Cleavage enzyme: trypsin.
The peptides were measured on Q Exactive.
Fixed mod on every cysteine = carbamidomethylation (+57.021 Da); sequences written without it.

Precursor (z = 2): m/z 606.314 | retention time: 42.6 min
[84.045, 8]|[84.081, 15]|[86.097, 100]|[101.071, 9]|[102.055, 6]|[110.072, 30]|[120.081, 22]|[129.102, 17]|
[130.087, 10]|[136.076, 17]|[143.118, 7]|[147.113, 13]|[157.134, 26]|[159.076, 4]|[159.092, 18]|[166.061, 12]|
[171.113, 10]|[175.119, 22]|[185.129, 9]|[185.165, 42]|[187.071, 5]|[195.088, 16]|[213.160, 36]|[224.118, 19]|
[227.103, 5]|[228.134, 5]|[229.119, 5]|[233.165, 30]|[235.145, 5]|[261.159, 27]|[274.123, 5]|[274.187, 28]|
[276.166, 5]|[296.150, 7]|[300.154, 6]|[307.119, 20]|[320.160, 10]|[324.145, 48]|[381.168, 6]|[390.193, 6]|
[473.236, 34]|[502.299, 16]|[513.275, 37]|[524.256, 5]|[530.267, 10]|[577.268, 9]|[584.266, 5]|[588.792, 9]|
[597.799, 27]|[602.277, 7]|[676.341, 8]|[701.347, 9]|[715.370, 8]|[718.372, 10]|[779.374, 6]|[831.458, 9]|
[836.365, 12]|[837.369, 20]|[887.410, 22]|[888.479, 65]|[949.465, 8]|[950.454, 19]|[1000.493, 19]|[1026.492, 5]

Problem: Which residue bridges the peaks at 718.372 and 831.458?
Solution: Gap of 113.086 observed, consistent with residue mass 113.084 for leucine or isoleucine (L/I).

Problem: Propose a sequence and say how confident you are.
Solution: WHGLTDVEVR [99%]

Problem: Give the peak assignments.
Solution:
- 86.097: imm L/I
- 888.479: y8
- 324.145: b2
- 513.275: y9^2+
- 110.072: imm H
- 274.187: y2
- 597.799: parent-NH3^2+
- 175.119: y1
- 159.092: imm W
- 195.088: internal HG
- 502.299: y4
- 718.372: y6
- 171.113: internal GL
- 701.347: y6-NH3
- 831.458: y7
- 84.045: imm E-H2O
- 296.150: a2
- 143.118: internal GL-CO
- 102.055: imm E
- 381.168: b3
- 229.119: internal VE

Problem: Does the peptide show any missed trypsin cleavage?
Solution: No, none.

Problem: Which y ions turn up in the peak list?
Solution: y1, y2, y4, y6, y7, y8 and y9.

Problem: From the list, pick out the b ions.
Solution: b2 and b3.

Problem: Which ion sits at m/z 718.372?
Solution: m/z 718.372, ion y6, the last 6 residues (TDVEVR), charge 1+.